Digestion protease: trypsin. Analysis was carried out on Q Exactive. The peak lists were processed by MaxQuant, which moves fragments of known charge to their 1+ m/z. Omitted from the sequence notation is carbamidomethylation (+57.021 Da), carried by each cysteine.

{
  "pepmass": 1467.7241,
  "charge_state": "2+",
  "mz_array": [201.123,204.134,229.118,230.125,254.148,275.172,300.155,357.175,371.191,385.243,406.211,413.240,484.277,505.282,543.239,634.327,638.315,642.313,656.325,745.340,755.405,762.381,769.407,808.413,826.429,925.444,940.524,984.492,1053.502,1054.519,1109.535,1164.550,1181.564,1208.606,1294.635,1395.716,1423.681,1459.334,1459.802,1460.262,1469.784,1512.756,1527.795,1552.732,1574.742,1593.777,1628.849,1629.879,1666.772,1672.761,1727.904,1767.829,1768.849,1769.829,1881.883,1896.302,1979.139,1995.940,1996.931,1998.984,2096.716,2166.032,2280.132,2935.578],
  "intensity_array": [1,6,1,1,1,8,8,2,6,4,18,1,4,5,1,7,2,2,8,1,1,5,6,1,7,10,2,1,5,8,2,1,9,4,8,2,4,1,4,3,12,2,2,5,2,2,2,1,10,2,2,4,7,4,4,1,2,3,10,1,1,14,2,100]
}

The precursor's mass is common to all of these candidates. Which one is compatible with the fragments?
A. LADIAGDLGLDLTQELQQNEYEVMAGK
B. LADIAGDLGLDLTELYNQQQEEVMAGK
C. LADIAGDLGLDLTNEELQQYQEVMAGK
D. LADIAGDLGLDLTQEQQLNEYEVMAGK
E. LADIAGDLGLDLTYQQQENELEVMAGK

Final answer: C, LADIAGDLGLDLTNEELQQYQEVMAGK.

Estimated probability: 99%
Peaks accounted for:
201.123 int(DI-CO)
204.134 y2
229.118 int(DI)
275.172 y3
300.155 b3
357.175 int(QEV)
371.191 int(ELQ)
385.243 a4
406.211 y4
413.240 b4
484.277 b5
505.282 y5
634.327 y6
638.315 b7-H2O
656.325 b7
762.381 y7
769.407 b8
808.413 b9-H2O
826.429 b9
925.444 y8
1053.502 y9
1181.564 y10
1294.635 y11
1423.681 y12
1552.732 y13
1666.772 y14
1767.829 y15
1995.940 y17
2166.032 y19